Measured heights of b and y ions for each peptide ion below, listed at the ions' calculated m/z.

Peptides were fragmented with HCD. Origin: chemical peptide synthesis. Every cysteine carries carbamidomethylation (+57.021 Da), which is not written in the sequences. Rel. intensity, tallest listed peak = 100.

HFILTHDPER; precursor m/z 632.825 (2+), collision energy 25
175.12 9 y1
285.13 71 b2
398.22 24 b3
401.21 100 y3
434.22 2 y7(2+)
490.76 5 y8(2+)
511.30 15 b4
516.24 7 y4
564.30 32 y9(2+)
612.35 6 b5
653.30 17 y5
749.41 3 b6
754.35 26 y6
864.44 62 b7
867.43 38 y7
980.52 82 y8
1090.53 4 b9
1127.58 23 y9

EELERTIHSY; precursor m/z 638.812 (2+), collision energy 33
182.08 21 y1
259.09 18 b2
269.11 35 y2
372.18 2 b3
379.69 3 b6(2+)
388.71 1 y6(2+)
406.17 26 y3
436.23 1 b7(2+)
504.76 53 b8(2+)
509.77 8 y8(2+)
519.26 2 y4
548.28 42 b9(2+)
574.29 6 y9(2+)
620.30 3 y5
657.32 8 b5
758.37 27 b6
776.40 8 y6
871.45 100 b7
905.45 11 y7
1008.51 25 b8
1018.53 16 y8
1095.54 2 b9
1147.57 2 y9

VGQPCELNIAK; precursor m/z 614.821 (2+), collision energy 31
147.11 5 y1
157.10 10 b2
218.15 7 y2
285.16 18 b3
331.23 2 y3
424.22 2 y7(2+)
445.28 6 y4
472.75 54 y8(2+)
558.36 6 y5
687.40 7 y6
847.43 11 y7
944.49 100 y8
1129.57 5 y10

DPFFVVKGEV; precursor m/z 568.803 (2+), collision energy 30
118.09 14 y1
213.09 76 b2
304.15 2 y3
315.69 2 y6(2+)
360.16 100 b3
389.23 1 y7(2+)
432.25 73 y4
445.74 1 b8(2+)
462.76 6 y8(2+)
507.22 35 b4
510.26 7 b9(2+)
511.29 33 y9(2+)
531.31 81 y5
606.29 19 b5
630.38 94 y6
705.36 11 b6
777.45 94 y7
890.48 4 b8
924.52 38 y8
1019.52 10 b9

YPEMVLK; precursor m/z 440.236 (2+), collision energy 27
147.11 9 y1
260.20 5 y2
261.12 4 b2
358.70 100 y6(2+)
359.27 3 y3
390.17 1 b3
490.31 9 y4
619.35 24 y5
620.27 2 b5
716.40 66 y6

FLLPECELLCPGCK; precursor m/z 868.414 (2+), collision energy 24
261.16 37 b2
374.24 8 b3
461.22 15 y4
621.25 11 y5
681.80 100 y11(2+)
734.33 5 y6
738.34 34 y12(2+)
847.42 3 y7
889.41 1 b7
976.46 2 y8
1002.50 2 b8
1115.58 2 b9
1136.49 6 y9
1265.53 3 y10
1275.61 2 b10
1362.59 45 y11
1475.67 4 y12

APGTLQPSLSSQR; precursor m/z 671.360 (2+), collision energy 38
169.10 6 b2
175.12 8 y1
226.12 6 b3
303.18 2 y2
327.17 7 b4
390.21 2 y3
440.25 3 b5
477.24 7 y4
568.31 2 b6
590.33 3 y5
635.84 2 y12(2+)
677.36 6 y6
774.41 100 y7
902.47 25 y8
1015.55 16 y9
1116.60 5 y10
1173.62 14 y11

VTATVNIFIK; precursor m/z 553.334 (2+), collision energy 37
147.11 61 y1
201.12 100 b2
260.20 38 y2
272.16 2 b3
373.21 4 b4
407.27 96 y3
520.35 31 y4
634.39 83 y5
733.46 46 y6
834.51 74 y7
905.55 92 y8
1006.59 32 y9

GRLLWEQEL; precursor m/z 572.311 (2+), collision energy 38
132.10 52 y1
214.13 19 b2
261.14 3 y2
313.69 4 b5(2+)
327.21 15 b3
378.21 4 b6(2+)
440.30 57 b4
626.38 70 b5
755.42 100 b6
883.48 49 b7
1012.52 20 b8

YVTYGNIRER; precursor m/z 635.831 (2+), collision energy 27
175.12 90 y1
263.14 81 b2
304.16 11 y2
344.20 4 y5(2+)
364.19 36 b3
372.71 7 y6(2+)
454.24 25 y7(2+)
460.26 7 y3
504.76 100 y8(2+)
554.30 33 y9(2+)
573.35 8 y4
687.39 4 y5
744.41 26 y6
811.40 6 b7
907.47 20 y7
967.50 11 b8
1008.52 40 y8
1096.54 56 b9

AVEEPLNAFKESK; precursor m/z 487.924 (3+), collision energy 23
171.11 20 b2
234.14 4 y2
300.16 3 b3
429.20 1 b4
517.29 42 y9(2+)
581.81 12 y10(2+)
646.33 100 y11(2+)
695.86 4 y12(2+)
709.39 1 y6
823.43 3 y7
1033.57 5 y9